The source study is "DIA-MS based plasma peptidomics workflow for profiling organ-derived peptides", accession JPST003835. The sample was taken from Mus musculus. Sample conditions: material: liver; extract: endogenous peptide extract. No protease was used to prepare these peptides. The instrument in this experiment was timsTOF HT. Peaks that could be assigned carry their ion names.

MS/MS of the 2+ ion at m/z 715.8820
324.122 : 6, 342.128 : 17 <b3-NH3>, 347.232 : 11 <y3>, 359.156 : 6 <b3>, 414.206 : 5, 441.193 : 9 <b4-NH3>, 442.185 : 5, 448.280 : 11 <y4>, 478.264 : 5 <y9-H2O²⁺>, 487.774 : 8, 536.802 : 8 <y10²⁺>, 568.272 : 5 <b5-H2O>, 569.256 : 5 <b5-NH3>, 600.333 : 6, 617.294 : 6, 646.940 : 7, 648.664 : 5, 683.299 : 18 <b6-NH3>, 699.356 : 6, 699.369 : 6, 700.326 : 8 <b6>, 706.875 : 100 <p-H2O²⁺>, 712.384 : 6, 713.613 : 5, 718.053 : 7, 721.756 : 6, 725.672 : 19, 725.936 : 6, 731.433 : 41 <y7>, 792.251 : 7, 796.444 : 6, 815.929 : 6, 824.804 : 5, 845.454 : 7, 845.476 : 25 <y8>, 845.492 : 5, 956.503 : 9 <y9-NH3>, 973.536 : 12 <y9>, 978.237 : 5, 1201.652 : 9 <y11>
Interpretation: QTEVQNPSVTSKI [high, 99%]
Mods: none | Molecular formula: C60H103N17O23 | Precursor mass error: +5.7 ppm | Bond coverage: 7 of 12 | Species: Mus musculus